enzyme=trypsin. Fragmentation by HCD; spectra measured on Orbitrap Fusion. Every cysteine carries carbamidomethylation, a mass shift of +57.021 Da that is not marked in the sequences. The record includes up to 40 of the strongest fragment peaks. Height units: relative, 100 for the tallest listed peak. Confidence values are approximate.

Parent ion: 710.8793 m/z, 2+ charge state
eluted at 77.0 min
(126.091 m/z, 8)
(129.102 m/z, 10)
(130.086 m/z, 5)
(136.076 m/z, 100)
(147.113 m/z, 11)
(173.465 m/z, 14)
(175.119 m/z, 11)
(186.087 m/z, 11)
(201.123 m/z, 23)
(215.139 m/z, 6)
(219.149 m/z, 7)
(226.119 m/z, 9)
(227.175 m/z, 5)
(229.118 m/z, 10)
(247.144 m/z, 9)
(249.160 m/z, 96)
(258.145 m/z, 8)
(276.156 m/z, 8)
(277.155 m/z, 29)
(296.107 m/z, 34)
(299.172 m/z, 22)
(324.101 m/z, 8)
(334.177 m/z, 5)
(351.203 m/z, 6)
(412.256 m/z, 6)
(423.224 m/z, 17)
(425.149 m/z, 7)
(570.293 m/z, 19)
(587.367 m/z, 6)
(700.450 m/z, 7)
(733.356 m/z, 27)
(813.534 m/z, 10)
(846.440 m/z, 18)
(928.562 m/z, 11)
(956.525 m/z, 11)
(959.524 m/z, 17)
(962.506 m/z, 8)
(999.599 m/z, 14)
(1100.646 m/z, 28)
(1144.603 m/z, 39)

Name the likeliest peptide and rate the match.
YLGQLIYFFEK (99%)

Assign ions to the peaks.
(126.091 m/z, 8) ?
(129.102 m/z, 10) y1-H2O
(130.086 m/z, 5) y1-NH3
(136.076 m/z, 100) Imm-Y
(147.113 m/z, 11) y1
(173.465 m/z, 14) ?
(175.119 m/z, 11) ?
(186.087 m/z, 11) int. GQ
(201.123 m/z, 23) ?
(215.139 m/z, 6) ?
(219.149 m/z, 7) ?
(226.119 m/z, 9) ?
(227.175 m/z, 5) int. LI
(229.118 m/z, 10) ?
(247.144 m/z, 9) ?
(249.160 m/z, 96) a2
(258.145 m/z, 8) y2-H2O
(276.156 m/z, 8) y2
(277.155 m/z, 29) b2
(296.107 m/z, 34) ?
(299.172 m/z, 22) int. LGQ
(324.101 m/z, 8) ?
(334.177 m/z, 5) b3
(351.203 m/z, 6) ?
(412.256 m/z, 6) int. LGQL
(423.224 m/z, 17) y3
(425.149 m/z, 7) ?
(570.293 m/z, 19) y4
(587.367 m/z, 6) ?
(700.450 m/z, 7) ?
(733.356 m/z, 27) y5
(813.534 m/z, 10) ?
(846.440 m/z, 18) y6
(928.562 m/z, 11) ?
(956.525 m/z, 11) ?
(959.524 m/z, 17) y7
(962.506 m/z, 8) ?
(999.599 m/z, 14) ?
(1100.646 m/z, 28) ?
(1144.603 m/z, 39) y9

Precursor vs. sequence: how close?
The computed m/z is 710.8792; the error is therefore +0.1 ppm.

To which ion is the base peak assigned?
m/z 136.076 corresponds to Imm-Y, i.e. the immonium ion of tyrosine.

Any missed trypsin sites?
It has none.